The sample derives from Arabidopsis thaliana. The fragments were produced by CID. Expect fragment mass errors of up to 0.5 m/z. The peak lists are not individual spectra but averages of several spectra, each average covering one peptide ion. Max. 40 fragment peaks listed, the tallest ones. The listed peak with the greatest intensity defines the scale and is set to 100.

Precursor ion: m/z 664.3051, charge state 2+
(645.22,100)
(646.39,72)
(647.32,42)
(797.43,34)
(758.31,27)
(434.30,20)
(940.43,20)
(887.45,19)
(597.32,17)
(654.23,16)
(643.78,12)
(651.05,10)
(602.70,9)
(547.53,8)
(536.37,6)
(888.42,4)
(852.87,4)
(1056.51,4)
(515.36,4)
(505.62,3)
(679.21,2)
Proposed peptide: [+28.0313]-AELVELLGSDS[+79.9663]S [moderate, 70%]; else [+28.0313]-AELVELLGSDSS[+79.9663] [very low, 15%]; else [+28.0313]-AELVELLGS[+79.9663]DSS [very low, 10%]
Assignments for the leading candidate:
434.30 y5-H3PO4
645.22 y6
758.31 y7
887.45 y8
940.43 b9